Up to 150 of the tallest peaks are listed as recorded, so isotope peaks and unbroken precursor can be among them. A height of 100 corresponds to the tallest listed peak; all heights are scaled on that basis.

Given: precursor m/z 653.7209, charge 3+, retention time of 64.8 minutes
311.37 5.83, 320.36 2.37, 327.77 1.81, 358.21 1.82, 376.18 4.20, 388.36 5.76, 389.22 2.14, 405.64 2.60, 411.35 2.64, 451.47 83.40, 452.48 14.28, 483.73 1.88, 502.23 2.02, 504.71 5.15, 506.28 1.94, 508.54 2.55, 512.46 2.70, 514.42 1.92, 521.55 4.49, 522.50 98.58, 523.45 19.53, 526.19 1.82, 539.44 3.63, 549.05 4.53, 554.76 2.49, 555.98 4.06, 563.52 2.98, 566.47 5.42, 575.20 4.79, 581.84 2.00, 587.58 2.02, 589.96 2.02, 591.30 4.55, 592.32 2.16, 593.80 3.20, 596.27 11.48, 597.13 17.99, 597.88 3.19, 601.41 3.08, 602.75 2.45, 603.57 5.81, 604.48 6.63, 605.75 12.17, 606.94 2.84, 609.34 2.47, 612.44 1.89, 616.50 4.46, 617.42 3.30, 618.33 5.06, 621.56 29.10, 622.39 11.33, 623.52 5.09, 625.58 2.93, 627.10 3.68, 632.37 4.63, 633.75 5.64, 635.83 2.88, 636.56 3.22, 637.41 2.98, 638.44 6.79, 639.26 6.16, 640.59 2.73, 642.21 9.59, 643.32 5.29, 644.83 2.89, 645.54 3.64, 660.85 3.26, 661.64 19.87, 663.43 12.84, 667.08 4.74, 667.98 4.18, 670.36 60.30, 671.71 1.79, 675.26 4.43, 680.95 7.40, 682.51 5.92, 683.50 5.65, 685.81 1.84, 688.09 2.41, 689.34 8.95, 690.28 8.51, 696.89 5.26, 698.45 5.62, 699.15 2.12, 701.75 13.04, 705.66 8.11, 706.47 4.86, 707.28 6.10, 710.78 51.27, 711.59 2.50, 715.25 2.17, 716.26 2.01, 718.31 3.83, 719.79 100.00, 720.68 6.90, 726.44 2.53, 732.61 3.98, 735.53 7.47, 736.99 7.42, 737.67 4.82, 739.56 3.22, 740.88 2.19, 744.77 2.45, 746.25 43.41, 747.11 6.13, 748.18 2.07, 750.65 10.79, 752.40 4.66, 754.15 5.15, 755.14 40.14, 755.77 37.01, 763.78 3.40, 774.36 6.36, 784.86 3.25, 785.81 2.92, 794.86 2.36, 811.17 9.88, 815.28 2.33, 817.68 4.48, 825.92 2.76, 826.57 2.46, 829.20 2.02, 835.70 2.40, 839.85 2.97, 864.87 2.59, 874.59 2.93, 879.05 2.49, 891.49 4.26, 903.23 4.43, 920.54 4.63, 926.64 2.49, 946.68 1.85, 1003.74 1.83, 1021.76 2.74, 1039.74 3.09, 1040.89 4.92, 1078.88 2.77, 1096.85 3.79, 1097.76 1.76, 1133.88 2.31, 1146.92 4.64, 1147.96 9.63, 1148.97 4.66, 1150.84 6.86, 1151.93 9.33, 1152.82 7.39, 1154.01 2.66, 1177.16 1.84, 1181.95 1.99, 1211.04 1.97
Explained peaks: y1 (451.47), y2 (522.50), y3 (621.56), y4 (750.65), b9 (926.64), b10 (1039.74), b12^2 (605.75), b13^2 (670.36), b14^2 (719.79), b15^2 (755.14), b14-18^2 (710.78), b15-18^2 (746.25), y1 M+1 (452.48), y2 M+1 (523.45), y3 M+1 (622.39)
Putative peptide: TVVSHSLTTLGLEVAK[+304.2071]
Reliability: 99%
Lower-ranked matches: none in contention
PTMs: a TMTpro tag on K16; Formula: C81[13C]7H152N20[15N]2O27; Calculated mass: 1958.1373 Da; Precursor mass error: +1.8 ppm; Cleavages seen: 6 of 15; Source protein: Lamina-associated polypeptide 2, isoform alpha (TMPO, P42166); Residues: 463-478; Protein's organism: Homo sapiens; Observed mass: 1958.141 Da

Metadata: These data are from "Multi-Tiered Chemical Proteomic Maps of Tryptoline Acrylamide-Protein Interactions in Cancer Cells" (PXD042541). The sample originates from Homo sapiens. Sample conditions: strain: Ramos; material: cells. Enzyme: trypsin. Acquired with CID fragmentation. Expect fragment mass errors of up to 0.5 m/z.